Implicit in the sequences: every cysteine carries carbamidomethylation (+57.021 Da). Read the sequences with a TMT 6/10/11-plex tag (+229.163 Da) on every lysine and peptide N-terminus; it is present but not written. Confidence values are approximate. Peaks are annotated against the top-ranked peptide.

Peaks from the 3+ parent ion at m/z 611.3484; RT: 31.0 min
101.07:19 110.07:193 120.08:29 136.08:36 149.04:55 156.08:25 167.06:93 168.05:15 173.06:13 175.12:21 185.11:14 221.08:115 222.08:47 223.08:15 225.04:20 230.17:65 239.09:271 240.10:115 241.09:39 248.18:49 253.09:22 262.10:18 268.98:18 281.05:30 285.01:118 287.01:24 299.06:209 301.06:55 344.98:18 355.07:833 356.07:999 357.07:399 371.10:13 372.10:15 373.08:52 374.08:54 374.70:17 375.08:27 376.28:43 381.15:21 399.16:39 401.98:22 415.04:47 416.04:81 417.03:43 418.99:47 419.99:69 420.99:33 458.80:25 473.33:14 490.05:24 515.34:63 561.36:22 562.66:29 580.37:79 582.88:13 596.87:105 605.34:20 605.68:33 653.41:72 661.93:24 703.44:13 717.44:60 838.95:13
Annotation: 262.10 (y3), 399.16 (y4), 458.80 (b4++), 515.34 (b5++), 596.87 (b6++), 653.41 (b7++), 717.44 (b8++), 381.15 (y4-H2O), 605.34 (p-H2O+++), 605.68 (p-NH3+++), 101.07 (imm Q), 110.07 (imm H), 136.08 (imm Y), 230.17 (intact tag)
Putative IDs:
* KVTELYLQHDGA: highly likely, 90%
Modified residues: only the fixed ones; Molecular formula: C77[13C]8H136N18[15N]2O24; Calculated monoisotopic mass: 1831.0245 Da; Bonds covered: 6 of 11; Protein match: Fructose-1,6-bisphosphatase class 1 (fbp, A0A6P1ZK35); Precursor neutral mass: 1831.023 Da; Residues whose order the peaks leave open: K1-E4, D10-A12

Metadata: The sample derives from Oceanidesulfovibrio marinus. Conditions of this sample: run type: fraction series; strain: CS1; material: cells. The proteins were cleaved with trypsin. The instrument in this experiment was Q Exactive Plus; ions were fragmented by HCD.